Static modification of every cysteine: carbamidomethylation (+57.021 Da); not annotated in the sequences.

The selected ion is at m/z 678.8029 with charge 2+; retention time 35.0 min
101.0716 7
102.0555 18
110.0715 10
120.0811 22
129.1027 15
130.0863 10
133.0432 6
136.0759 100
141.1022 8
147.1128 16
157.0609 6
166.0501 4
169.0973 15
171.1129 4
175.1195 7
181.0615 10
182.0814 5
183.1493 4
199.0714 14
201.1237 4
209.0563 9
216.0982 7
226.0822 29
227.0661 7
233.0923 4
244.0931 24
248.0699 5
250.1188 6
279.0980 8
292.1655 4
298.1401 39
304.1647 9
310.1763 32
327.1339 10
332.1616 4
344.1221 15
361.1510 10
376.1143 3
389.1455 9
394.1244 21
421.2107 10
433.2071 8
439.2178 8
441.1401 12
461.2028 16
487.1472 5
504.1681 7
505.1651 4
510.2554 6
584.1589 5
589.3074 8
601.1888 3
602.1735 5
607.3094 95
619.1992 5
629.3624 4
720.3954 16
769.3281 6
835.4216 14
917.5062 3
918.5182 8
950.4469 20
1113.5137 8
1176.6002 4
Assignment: ENYDDIPAEYK [near certain]
Modifications: none | Formula: C60H85N13O23 | Explained intensity: 69% | Precursor neutral mass: 1355.591 Da | Order taken from the database: E1-N2
Ions assigned:
* 102.0555 = a(1)+
* 129.1027 = y(1)-H2O+
* 130.0863 = y(1)-NH3+
* 136.0759 = imm. Y
* 141.1022 = internal PA-CO
* 147.1128 = y(1)+
* 169.0973 = internal PA
* 216.0982 = a(2)+
* 226.0822 = b(2)-H2O+
* 227.0661 = b(2)-NH3+
* 244.0931 = b(2)+
* 279.0980 = internal YD
* 292.1655 = y(2)-H2O+
* 298.1401 = internal PAE
* 310.1763 = y(2)+
* 389.1455 = b(3)-H2O+
* 394.1244 = internal YDD
* 421.2107 = y(3)-H2O+
* 439.2178 = y(3)+
* 461.2028 = internal PAEY
* 504.1681 = b(4)-H2O+
* 510.2554 = y(4)+
* 607.3094 = y(5)+
* 619.1992 = b(5)-H2O+
* 720.3954 = y(6)+
* 835.4216 = y(7)+
* 950.4469 = y(8)+
* 1113.5137 = y(9)+

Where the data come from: Enzyme used for proteolysis: trypsin. The fragments were produced by HCD.